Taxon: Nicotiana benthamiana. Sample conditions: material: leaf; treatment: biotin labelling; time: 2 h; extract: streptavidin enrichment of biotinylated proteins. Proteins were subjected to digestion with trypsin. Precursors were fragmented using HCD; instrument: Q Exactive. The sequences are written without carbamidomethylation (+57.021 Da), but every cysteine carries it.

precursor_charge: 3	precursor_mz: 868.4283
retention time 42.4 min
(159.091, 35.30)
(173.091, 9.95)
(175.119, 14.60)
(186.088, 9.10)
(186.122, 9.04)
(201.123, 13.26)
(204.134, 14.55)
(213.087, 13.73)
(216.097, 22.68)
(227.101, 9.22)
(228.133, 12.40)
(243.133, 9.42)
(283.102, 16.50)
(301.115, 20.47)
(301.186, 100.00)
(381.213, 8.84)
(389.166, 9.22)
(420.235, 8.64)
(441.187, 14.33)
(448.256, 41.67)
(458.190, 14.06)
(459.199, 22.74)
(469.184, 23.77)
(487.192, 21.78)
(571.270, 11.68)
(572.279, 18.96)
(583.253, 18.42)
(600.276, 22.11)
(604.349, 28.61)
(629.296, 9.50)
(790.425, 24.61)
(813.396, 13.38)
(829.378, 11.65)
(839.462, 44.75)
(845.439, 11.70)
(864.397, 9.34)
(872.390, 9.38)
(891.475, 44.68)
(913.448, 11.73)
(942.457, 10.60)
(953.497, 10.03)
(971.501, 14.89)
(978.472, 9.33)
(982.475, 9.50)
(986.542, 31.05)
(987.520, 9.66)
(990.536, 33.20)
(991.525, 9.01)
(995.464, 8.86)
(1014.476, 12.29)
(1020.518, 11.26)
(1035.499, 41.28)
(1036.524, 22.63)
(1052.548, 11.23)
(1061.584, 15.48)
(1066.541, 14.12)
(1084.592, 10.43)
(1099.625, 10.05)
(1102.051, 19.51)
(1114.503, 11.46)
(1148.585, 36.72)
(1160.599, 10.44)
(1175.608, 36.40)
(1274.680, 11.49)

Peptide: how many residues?
24 amino acid residues.

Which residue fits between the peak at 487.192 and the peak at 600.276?
The residue matching the gap of 113.084 is leucine or isoleucine (L/I), residue mass 113.084.

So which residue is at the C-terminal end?
Lysine (K).

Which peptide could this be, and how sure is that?
EGNWISNANQTNVNAVTWGVFPGK, confident

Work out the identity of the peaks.
| m/z | ion |
|---|---|
| 204.134 | y2 |
| 301.186 | y3 |
| 448.256 | y4 |
| 604.349 | y6 |
| 790.425 | y7 |
| 891.475 | y8 |
| 990.536 | y9 |
| 1061.584 | y10 |
| 1175.608 | y11 |
| 1274.680 | y12 |
| 301.115 | b3 |
| 487.192 | b4 |
| 600.276 | b5 |
| 872.390 | b8 |
| 1114.503 | b10 |
| 186.122 | y2-H2O |
| 283.102 | b3-H2O |
| 469.184 | b4-H2O |
| 583.253 | b5-NH3 |
| 459.199 | a4 |
| 572.279 | a5 |
| 186.088 | NA internal |
| 201.123 | IS internal |
| 216.097 | TN internal |
| 159.091 | immonium W |

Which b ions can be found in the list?
b3, b4, b5, b8 and b10.